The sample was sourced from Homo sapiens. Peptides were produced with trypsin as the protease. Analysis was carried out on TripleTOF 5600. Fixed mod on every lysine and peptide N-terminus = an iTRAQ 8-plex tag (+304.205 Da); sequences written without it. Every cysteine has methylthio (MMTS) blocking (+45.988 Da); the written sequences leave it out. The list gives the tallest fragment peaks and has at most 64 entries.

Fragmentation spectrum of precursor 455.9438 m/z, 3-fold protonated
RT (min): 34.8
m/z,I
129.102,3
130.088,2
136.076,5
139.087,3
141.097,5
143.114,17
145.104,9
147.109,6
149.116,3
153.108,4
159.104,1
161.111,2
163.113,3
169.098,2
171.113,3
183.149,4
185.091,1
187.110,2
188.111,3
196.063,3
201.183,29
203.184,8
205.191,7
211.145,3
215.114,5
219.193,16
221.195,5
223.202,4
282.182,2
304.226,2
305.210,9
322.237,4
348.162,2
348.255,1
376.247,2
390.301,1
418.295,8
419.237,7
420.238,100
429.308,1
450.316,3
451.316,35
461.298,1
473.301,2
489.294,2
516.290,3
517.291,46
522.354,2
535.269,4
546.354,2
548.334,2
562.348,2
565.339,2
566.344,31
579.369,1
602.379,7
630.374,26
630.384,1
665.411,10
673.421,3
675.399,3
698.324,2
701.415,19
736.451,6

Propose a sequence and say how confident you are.
1. DPLAVDK | 0.99

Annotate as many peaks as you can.
y1 (451.316); y2 (566.344); y3 (665.411); y4 (736.451); b1 (420.238); b2 (517.291); b3 (630.374); b4 (701.415); y2-18 (548.334); a2 (489.294); a3 (602.379); a4 (673.421); internal AV (171.113); internal PL-28 (183.149); internal PL (211.145); internal PLA (282.182); whole tag (305.210)

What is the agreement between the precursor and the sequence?
The computed m/z is 455.9448; the error is therefore -2.1 ppm.

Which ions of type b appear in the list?
b1, b2, b3 and b4.

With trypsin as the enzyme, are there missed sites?
Zero missed sites.

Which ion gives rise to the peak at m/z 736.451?
The identity of the m/z 736.451 peak is y4: the last 4 residues (AVDK), charge 1+.